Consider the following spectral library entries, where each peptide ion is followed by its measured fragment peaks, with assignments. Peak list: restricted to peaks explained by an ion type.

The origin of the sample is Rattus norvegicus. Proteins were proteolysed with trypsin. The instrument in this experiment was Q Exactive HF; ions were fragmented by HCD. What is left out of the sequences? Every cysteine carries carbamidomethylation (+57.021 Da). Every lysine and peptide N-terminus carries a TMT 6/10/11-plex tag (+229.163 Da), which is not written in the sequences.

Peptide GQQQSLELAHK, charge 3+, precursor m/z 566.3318
101.071 / 83 Q immonium
102.056 / 88 E immonium
110.072 / 394 H immonium
201.124 / 109 int. SL
230.171 / 386 whole tag
243.136 / 129 int. LE
257.171 / 520 y2²⁺
292.689 / 198 y3²⁺
376.276 / 768 y1
415.250 / 123 b2
513.336 / 1000 y2
543.307 / 228 b3
584.374 / 645 y3
671.373 / 303 b4
697.458 / 306 y4
740.389 / 219 b5-H2O
741.383 / 111 b5-NH3
758.400 / 432 b5
826.494 / 167 y5
871.481 / 186 b6
1000.524 / 580 b7
1113.626 / 115 b8
1184.653 / 133 b9
Probability: 0.99